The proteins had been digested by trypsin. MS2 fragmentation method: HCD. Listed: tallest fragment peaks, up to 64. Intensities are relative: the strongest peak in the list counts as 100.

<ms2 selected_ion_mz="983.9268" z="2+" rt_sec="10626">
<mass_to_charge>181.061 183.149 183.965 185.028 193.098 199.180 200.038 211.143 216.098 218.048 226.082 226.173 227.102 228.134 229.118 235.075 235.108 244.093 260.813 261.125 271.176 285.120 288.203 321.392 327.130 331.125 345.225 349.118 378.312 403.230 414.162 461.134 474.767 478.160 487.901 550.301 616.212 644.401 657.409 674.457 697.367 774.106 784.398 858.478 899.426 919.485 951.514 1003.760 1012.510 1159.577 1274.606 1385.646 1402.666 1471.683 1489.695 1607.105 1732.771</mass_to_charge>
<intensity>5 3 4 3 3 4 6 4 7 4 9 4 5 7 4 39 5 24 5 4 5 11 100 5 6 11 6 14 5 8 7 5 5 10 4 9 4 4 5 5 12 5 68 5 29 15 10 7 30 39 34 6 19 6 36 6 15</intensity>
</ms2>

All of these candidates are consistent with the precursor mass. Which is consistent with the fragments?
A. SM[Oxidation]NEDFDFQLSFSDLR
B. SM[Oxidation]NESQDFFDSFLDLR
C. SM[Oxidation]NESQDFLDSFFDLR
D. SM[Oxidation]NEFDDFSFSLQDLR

Answer: C
The b and y ion matches total 7 for A, 11 for B, 15 for C and 7 for D.

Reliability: 99%
Peak annotations: y2 288.20, y6 784.40, b2 235.08, y9 1159.58, y12 1489.70, y10 1274.61, y8 1012.51, y7 899.43, int NE 244.09, y11 1402.67, y14 1732.77, b3 349.12, y5 697.37, int NES 331.13, b3-CH4SO 285.12, b4 478.16, int NE-H2O 226.08, y4 550.30, y3 403.23, int SQ 216.10, b4-CH4SO 414.16, y11-NH3 1385.65, y12-H2O 1471.68, y2-NH3 271.18, b4-NH3 461.13, int SF 235.11, int LD 229.12